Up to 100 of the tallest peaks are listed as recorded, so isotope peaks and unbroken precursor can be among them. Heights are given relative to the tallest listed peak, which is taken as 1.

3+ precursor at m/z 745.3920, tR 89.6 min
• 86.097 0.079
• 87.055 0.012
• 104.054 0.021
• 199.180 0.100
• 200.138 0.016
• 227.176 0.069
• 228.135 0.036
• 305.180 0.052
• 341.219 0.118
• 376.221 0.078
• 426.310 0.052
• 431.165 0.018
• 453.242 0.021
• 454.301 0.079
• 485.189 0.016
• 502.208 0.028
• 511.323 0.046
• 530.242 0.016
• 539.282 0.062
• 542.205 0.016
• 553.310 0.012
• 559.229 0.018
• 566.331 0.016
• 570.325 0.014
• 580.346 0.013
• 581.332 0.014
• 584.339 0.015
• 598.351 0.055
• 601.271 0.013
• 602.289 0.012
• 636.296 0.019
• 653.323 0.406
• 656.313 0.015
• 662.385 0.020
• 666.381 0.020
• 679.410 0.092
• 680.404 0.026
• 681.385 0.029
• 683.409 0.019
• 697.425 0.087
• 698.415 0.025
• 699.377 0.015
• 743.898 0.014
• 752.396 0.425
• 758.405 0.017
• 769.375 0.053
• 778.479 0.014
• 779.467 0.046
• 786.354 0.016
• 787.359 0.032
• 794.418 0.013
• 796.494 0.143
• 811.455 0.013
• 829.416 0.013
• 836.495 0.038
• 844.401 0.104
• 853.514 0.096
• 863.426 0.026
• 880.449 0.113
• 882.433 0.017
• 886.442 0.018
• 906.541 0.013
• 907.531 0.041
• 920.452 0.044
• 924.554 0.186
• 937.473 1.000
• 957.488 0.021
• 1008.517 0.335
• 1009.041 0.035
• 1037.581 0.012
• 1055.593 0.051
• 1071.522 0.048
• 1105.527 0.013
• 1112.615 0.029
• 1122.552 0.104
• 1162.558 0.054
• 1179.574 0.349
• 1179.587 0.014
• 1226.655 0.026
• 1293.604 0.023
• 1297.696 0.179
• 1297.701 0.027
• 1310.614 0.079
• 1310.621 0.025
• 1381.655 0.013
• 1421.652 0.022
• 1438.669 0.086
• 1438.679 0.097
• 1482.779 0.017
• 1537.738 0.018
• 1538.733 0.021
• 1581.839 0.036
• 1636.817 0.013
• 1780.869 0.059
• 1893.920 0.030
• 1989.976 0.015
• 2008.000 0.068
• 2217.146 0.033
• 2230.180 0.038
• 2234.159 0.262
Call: IINIGSVVGAMGNAGQVNYASAK, 0.99
Calculated monoisotopic mass: 2233.1525 Da
Matched intensity: 86%
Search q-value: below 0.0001
Precursor neutral mass: 2233.154 Da
Stretches of unproven order: S21-K23
Labelled peaks: 937.473 [y9], 752.396 [y7], 653.323 [y6], 1179.574 [y12], 1008.517 [y10], 2234.159 [precursor], 924.554 [b10], 1297.696 [b14], 796.494 [b8], 341.219 [b3], 880.449 [y8], 1122.552 [y11], 199.180 [a2], 1438.679 [y15], 853.514 [b9], 679.410 [b7-H2O], 697.425 [b7], 86.097 [L/I immonium], 1310.614 [y13], 454.301 [b4], 376.221 [y4], 227.176 [b2], 2008.000 [y21], 539.282 [y5], 1780.869 [y19], 598.351 [b6], 1162.558 [y12-NH3], 769.375 [y16(2+)], 305.180 [y3], 426.310 [a4], 1055.593 [b11], 511.323 [b5], 779.467 [b8-NH3], 920.452 [y9-NH3], 907.531 [b10-NH3], 836.495 [b9-NH3], 228.135 [IN internal], 1581.839 [b17], 1112.615 [b12], 1226.655 [b13], 680.404 [b7-NH3], 863.426 [y8-NH3], 1293.604 [y13-NH3], 1421.652 [y15-NH3], 1538.733 [y16 13C], 104.054 [M immonium], 636.296 [y6-NH3], 1537.738 [y16], 1482.779 [b16], 882.433 [y19-NH3(2+)], 200.138 [y2-H2O], 1989.976 [y21-H2O], 581.332 [b6-NH3], 778.479 [b8-H2O], 906.541 [b10-H2O], 1381.655 [y14], 1105.527 [y11-NH3], 580.346 [b6-H2O], 1636.817 [y17], 1037.581 [b11-H2O], 87.055 [N immonium]

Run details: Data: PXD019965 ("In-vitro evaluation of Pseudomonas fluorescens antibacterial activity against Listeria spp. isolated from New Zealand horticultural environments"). The sample derives from Pseudomonas fluorescens. Experimental condition: material: cells; medium: BHI broth; time: 24 h growth; extract: whole-cell lysate, tryptic digest. Proteolysis: trypsin. Spectra from TripleTOF 6600.